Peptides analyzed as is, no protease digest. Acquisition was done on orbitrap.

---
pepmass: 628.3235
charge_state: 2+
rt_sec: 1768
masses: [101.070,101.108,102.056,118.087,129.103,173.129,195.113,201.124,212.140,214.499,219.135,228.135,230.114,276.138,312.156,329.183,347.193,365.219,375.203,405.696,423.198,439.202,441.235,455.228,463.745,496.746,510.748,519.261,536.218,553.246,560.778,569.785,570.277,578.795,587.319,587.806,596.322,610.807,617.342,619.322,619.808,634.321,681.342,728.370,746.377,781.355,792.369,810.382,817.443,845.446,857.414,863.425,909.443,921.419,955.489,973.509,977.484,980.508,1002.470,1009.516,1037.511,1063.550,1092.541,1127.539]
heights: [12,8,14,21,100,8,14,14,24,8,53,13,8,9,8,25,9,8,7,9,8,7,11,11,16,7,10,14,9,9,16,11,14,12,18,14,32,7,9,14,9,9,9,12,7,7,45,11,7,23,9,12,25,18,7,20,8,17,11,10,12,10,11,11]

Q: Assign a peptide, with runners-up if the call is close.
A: KM(+15.99)YNKEVQTV 0.99

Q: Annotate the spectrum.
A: 101.070: Imm-Q | 101.108: a1 | 102.056: Imm-E | 118.087: y1 | 201.124: y2-H2O | 212.140: b2-CH4SO | 219.135: y2 | 228.135: internal-VQ | 230.114: internal-QT | 276.138: b2 | 329.183: y3-H2O | 347.193: y3 | 375.203: b3-CH4SO | 405.696: b6++ | 439.202: b3 | 455.228: b7++ | 510.748: b8-NH3++ | 519.261: b8++ | 536.218: b4-NH3 | 553.246: b4 | 560.778: b9-H2O++ | 569.785: b9++ | 596.322: prec-CH4SO++ | 617.342: b5-CH4SO | 619.322: prec-H2O++ | 619.808: prec-NH3++ | 681.342: b5 | 792.369: b6-H2O | 810.382: b6 | 817.443: y7 | 909.443: b7 | 973.509: b8-CH4SO | 980.508: y8 | 1009.516: a8 | 1037.511: b8 | 1063.550: y9-CH4SO | 1127.539: y9

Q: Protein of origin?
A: Lysine-specific demethylase 9 (RSBN1, Q5VWQ0), residues 272 to 281.

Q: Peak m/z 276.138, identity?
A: Peak at m/z 276.138, assigned b2: the first 2 residues (KM), charge 1+.

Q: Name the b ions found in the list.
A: b2, b3, b4, b5, b6, b7, b8 and b9.